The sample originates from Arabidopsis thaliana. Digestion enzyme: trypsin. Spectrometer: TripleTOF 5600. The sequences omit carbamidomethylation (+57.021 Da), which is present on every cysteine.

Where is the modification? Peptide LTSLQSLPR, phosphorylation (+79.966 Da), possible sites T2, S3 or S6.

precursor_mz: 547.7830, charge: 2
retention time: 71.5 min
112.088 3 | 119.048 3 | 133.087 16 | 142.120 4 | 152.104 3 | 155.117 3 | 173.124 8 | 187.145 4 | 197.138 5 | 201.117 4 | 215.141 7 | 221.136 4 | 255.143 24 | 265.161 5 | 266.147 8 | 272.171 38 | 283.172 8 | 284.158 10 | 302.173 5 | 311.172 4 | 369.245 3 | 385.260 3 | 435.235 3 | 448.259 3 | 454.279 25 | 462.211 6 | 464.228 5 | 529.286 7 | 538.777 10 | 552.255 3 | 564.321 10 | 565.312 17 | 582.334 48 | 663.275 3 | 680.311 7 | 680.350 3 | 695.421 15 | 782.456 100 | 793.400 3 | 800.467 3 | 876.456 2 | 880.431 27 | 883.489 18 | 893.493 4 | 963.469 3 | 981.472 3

Modification at S6 explains b3+ at 302.173, y4+ at 552.255 and y5+ at 680.311; modification at S3 does not. When tested against b2+ at 215.141, y5+ at 680.311 and y7+ at 880.431, the placement at S6 holds and the placement at T2 does not. Site assignment: S6 (LTSLQS[Phospho]LPR).

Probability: 99%
Fragment assignments:
R-NH3 immonium 112.088
a2+ 187.145
b2+ 215.141
y2-NH3+ 255.143
y2+ 272.171
b3-H2O+ 284.158
b3+ 302.173
y3+ 385.260
y4-H3PO4+ 454.279
precursor-H2O++ 538.777
y4+ 552.255
y5-H3PO4+ 582.334
y5-NH3+ 663.275
y5+ 680.311
y6-H3PO4+ 695.421
y7-H3PO4+ 782.456
y6+ 793.400
y7+ 880.431
y8-H3PO4+ 883.489
y8-H2O+ 963.469
y8+ 981.472